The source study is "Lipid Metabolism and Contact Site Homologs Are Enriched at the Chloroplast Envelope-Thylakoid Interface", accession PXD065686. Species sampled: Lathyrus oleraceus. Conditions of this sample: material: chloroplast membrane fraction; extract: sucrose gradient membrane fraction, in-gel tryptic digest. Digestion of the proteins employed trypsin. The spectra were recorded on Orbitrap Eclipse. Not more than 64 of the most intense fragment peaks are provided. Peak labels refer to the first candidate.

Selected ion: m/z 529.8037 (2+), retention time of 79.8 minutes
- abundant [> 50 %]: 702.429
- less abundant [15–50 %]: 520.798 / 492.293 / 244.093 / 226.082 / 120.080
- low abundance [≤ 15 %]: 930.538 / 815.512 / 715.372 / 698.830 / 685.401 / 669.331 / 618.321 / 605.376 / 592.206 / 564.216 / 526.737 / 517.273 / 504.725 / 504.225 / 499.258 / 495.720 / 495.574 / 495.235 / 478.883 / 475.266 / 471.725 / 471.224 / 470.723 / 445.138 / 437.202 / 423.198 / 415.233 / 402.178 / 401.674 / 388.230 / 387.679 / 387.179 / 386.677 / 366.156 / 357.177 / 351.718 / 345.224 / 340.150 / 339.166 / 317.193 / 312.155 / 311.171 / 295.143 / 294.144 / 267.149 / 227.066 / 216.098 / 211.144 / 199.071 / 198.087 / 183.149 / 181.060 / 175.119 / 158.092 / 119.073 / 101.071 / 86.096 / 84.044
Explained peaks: 175.119 is y1, 345.224 is y3, 492.293 is y4, 605.376 is y5, 702.429 is y6, 351.718 is y6++, 815.512 is y7, 930.538 is y8, 244.093 is b2, 357.177 is b3, 158.092 is y1-NH3, 475.266 is y4-NH3, 685.401 is y6-NH3, 226.082 is b2-H2O, 227.066 is b2-NH3, 339.166 is b3-H2O, 340.150 is b3-NH3, 437.202 is b4-NH3, 101.071 is a1, 216.098 is a2, 520.798 is p-H2O++, 183.149 is IP-CO internal, 211.144 is IP internal, 415.233 is PLFG internal, 84.044 is imm Q-NH3, 86.096 is imm L/I, 120.080 is imm F
Sequences that fit:
1. QDIPLFGIR [99%]
Calculated monoisotopic mass: 1057.5920 Da; Precursor mass error: +0.8 ppm; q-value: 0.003; Protein: Synechocystis YCF37 (KIW84_024807, A0A9D5BD31); Organism: Pisum sativum; Observed mass: 1057.593 Da; Cleavage: one end was not made by the enzyme